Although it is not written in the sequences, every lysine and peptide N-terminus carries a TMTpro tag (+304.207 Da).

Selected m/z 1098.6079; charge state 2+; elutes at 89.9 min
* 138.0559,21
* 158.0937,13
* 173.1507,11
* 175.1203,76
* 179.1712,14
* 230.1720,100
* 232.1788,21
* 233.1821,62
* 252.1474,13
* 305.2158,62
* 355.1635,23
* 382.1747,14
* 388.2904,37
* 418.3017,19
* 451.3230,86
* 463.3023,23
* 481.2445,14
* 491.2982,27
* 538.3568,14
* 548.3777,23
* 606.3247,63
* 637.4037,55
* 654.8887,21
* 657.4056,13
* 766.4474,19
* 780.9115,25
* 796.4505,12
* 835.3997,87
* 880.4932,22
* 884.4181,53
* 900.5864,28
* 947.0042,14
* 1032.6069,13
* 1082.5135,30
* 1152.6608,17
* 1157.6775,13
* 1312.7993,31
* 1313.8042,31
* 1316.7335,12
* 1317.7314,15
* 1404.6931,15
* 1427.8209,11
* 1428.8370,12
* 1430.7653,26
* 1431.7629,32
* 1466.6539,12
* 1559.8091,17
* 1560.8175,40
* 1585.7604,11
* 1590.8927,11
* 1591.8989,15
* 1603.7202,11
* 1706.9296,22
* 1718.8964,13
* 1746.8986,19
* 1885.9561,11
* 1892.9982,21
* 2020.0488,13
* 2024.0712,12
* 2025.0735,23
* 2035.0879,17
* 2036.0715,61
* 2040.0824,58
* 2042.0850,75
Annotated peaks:
451.3230,y1
637.4037,y2
766.4474,y3
880.4932,y4
1312.7993,y5
1427.8209,y6
1590.8927,y7
491.2982,b1
606.3247,b2
884.4181,b4
1316.7335,b5
1430.7653,b6
1559.8091,b7
463.3023,a1
305.2158,intact tag
1313.8042,y5 isotope
1317.7314,b5 isotope
1431.7629,b6 isotope
1591.8989,y7 isotope
Rank 1: WDYDKNEWK [99%]
Molecular formula: C84[13C]21H153N17[15N]6O27
Precursor mass error: +8.2 ppm
Bonds covered: 8 of 8
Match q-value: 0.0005
Protein match: Cytochrome c oxidase subunit 4 isoform 1, mitochondrial (Cox4i1, P19783)
Taxon: Mus musculus
Measured neutral mass: 2195.201 Da

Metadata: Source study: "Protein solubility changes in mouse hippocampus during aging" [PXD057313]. Sample species: Mus musculus. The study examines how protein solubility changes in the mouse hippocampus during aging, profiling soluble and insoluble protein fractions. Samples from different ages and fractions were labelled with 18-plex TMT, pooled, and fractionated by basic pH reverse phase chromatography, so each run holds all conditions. Sample conditions: run type: fraction series; material: hippocampus; fraction: 9. Proteins were cut into peptides with trypsin. MS/MS on Orbitrap Exploris 480, fragmentation by HCD.